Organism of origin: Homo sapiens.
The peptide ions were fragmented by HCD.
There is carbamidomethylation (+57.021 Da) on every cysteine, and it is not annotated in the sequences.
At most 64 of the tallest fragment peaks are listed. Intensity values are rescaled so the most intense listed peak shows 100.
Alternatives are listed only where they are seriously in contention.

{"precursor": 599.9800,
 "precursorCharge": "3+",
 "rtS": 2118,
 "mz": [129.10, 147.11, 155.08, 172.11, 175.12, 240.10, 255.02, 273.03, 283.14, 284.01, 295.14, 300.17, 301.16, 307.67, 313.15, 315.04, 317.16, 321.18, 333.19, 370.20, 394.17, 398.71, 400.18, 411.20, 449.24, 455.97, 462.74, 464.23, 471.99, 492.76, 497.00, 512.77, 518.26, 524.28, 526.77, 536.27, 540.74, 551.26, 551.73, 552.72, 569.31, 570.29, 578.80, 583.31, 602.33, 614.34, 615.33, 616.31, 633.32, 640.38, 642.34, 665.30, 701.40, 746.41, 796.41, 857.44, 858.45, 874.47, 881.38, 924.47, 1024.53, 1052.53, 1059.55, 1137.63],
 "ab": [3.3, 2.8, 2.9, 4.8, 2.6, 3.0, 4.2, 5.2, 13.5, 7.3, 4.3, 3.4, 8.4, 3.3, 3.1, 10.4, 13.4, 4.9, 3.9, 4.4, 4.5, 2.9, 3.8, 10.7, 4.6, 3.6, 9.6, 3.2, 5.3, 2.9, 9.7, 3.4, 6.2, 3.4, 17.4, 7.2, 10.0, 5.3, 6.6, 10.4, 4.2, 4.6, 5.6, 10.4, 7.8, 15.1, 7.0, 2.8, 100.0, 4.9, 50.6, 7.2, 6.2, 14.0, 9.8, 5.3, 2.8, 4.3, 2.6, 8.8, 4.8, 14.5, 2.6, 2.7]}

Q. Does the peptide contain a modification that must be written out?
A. Negative.

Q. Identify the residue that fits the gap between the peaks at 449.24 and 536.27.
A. The observed gap, 87.03, agrees with the residue mass of serine (S), 87.03.

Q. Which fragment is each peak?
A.
| m/z | ion |
|---|---|
| 147.11 | y1 +K |
| 321.18 | y3 +SS |
| 449.24 | y4 +Q |
| 536.27 | y5 +S |
| 633.32 | y6 +P |
| 317.16 | y6++ |
| 746.41 | y7 +I |
| 874.47 | y8 +Q |
| 1059.55 | y10 +GQ |
| 578.80 | y11++ +P |
| 301.16 | b3 +GSR |
| 642.34 | b6 +PPF |
| 370.20 | b7++ +P |
| 796.41 | b8 +G |
| 398.71 | b8++ |
| 924.47 | b9 +Q |
| 462.74 | b9++ |
| 1052.53 | b10 +Q |
| 526.77 | b10++ |
| 583.31 | b11++ +I |
| 129.10 | y1-H2O |
| 518.26 | y5-H2O |
| 857.44 | y8-NH3 |
| 492.76 | y9-H2O++ |
| 570.29 | y11-NH3++ |
| 614.34 | a6 |
| 1024.53 | a10 |
| 155.08 | int. PG |
| 283.14 | int. PGQ |
| 295.14 | int. PSQ-H2O |
| 313.15 | int. PSQ |
| 400.18 | int. PSQS |
| 411.20 | int. PGQQ |
| 524.28 | int. PGQQI |

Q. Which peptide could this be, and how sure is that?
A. GSRPPFPGQQIPSQSSK - very strong

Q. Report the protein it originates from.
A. Aryl hydrocarbon receptor nuclear translocator 2 (ARNT2, Q9HBZ2), residues 576 to 592.

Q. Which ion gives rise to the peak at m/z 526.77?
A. m/z: 526.77 | Ion: b10++ | Description: the first 10 residues (GSRPPFPGQQ), charge 2+

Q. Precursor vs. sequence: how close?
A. Since the calculated m/z is 599.9796, the error works out to +0.7 ppm.

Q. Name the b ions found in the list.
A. b3, b6, b7, b8, b9, b10 and b11.